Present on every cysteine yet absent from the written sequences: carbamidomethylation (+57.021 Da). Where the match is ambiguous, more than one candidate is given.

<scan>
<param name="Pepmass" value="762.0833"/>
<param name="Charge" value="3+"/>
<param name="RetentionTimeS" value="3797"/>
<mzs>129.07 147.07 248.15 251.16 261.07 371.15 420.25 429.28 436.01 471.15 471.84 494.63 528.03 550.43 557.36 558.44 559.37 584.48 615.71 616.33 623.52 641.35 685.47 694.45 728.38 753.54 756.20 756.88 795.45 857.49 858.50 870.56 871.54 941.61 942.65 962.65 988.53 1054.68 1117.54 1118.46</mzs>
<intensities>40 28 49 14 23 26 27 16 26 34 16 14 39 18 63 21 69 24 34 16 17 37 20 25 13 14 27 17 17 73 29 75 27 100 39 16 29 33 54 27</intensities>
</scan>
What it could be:
  RVDQAASEMELIAGQKPVITK | 0.99
Modified residues: none
Molecular formula: C98H170N28O32S
Calculated mass: 2283.2257 Da
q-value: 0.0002
Measured neutral mass: 2283.228 Da
Fragment matches:
mz,ion
147.07,y(1)
248.15,y(2)
371.15,b(3)
429.28,b(8)++
436.01,y(8)++
494.63,b(9)++
528.03,y(10)++
550.43,b(10)-H2O++
557.36,y(5)
558.44,y(5) isotope
559.37,b(10)++
584.48,y(11)++
615.71,b(11)++
641.35,b(6)
685.47,y(6)
728.38,b(7)
756.20,parent-H2O+++
795.45,y(7)-H2O
857.49,b(8)
858.50,b(8) isotope
870.56,y(8)
871.54,y(8) isotope
941.61,y(9)
942.65,y(9) isotope
962.65,b(18)++
988.53,b(9)
1054.68,y(10)
1117.54,b(10)
1118.46,b(10) isotope

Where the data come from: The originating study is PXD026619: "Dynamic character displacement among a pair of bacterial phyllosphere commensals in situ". The study covers Rhizobium sp. Leaf68 and Sphingomonas sp. Leaf257. Digestion: trypsin. Fragmentation was carried out by HCD, with Orbitrap Fusion as the instrument. Fragment masses are of low resolution, good to about 0.5 m/z.